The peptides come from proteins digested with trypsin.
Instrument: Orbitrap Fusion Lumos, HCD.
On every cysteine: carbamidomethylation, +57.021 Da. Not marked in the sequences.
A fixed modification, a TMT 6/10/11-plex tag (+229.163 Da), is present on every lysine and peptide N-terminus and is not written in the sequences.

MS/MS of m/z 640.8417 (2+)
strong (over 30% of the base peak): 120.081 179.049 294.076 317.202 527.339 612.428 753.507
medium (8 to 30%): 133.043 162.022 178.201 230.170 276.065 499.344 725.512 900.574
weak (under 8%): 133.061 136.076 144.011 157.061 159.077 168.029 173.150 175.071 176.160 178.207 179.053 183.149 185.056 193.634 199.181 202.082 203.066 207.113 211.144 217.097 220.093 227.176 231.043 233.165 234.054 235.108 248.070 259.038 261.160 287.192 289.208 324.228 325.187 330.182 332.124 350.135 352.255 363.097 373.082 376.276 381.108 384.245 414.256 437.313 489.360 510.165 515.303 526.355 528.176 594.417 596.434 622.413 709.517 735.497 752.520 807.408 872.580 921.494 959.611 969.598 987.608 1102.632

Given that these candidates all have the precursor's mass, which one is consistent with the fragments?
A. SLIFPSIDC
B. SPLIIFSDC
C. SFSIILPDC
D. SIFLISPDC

Candidate B, SPLIIFSDC. b and y ions that find a matching peak: 5 for A, 11 for B, 5 for C and 5 for D.

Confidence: near certain
Peak assignments: y(1) = 179.049, y(2) = 294.076, y(3) = 381.108, y(4) = 528.176, b(1) = 317.202, b(2) = 414.256, b(3) = 527.339, b(5) = 753.507, b(6) = 900.574, b(7) = 987.608, b(8) = 1102.632, y(2)-H2O = 276.065, y(3)-H2O = 363.097, y(4)-H2O = 510.165, b(4)-H2O = 622.413, b(5)-H2O = 735.497, b(7)-H2O = 969.598, a(1) = 289.208, a(3) = 499.344, a(5) = 725.512, a(6) = 872.580, a(7) = 959.611, SD-CO internal = 175.071, PL-CO internal = 183.149, SD-H2O internal = 185.056, LI-CO internal = 199.181, SD internal = 203.066, FS-CO internal = 207.113, PL internal = 211.144, FS-H2O internal = 217.097, LI internal = 227.176, IF-CO internal = 233.165, FS internal = 235.108, IF internal = 261.160, PLI internal = 324.228, FSD-H2O internal = 332.124, FSD internal = 350.135, PLII internal = 437.313, immonium F = 120.081, immonium C(cam) = 133.043, whole tag = 230.170